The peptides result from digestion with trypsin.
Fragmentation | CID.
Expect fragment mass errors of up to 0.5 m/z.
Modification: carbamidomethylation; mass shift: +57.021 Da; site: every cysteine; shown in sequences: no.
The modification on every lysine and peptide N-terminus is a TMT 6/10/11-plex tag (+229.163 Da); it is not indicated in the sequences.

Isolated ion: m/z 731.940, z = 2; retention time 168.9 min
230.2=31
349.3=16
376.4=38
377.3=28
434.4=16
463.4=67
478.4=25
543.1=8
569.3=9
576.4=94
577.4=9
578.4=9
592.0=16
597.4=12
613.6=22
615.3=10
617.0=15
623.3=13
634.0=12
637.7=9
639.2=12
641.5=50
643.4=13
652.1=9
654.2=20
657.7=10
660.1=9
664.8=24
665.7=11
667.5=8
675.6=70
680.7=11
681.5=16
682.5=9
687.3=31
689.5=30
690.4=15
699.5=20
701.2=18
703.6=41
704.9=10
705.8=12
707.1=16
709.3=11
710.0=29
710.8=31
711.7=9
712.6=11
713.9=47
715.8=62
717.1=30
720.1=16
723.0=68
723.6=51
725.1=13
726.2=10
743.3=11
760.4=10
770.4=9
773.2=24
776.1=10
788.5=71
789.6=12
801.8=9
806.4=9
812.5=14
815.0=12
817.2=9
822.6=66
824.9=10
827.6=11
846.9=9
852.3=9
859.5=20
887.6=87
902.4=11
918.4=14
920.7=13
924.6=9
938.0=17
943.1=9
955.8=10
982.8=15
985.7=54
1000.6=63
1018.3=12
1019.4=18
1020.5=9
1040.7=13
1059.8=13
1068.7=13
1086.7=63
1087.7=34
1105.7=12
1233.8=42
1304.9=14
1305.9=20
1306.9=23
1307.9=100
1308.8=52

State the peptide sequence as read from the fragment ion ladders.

Charge 2+ and m/z 731.940 put the neutral mass of the precursor at 1461.865 Da.

y-ion series, C-terminus onward, starting at 19.018 (water plus a proton):
y1 376.4: +357.4 = K(+229.16)
y2 463.4: +87.0 = S
y3 576.4: +113.0 = L/I
y4 675.6: +99.2 = V
y5 822.6: +147.0 = F
y6 985.7: +163.1 = Y
y7 1086.7: +101.0 = T
Last y ion to whole peptide (MH+): 376.2 = F with the terminal +229.16

With a proton (1.007) as the starting point, the b ladder from the N-terminus reads:
b1 377.3: +376.3 = F with the terminal +229.16
b2 478.4: +101.1 = T
b3 641.5: +163.1 = Y
b4 788.5: +147.0 = F
b5 887.6: +99.1 = V
b6 1000.6: +113.0 = L/I
Final b -> MH+ less water: 444.3 = maybe K(+229.16) + S; order not shown

The matched sequence, FTYFVLSK, has a theoretical mass of 1461.864 Da. Telling L from I takes more than these masses.

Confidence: 99%
Marked peaks:
349.3 a1
376.4 y1
377.3 b1
463.4 y2
478.4 b2
576.4 y3
577.4 y3 13C
623.3 b3-H2O
641.5 b3
675.6 y4
723.0 p-H2O++
788.5 b4
789.6 b4 13C
822.6 y5
887.6 b5
985.7 y6
1000.6 b6
1068.7 y7-H2O
1086.7 y7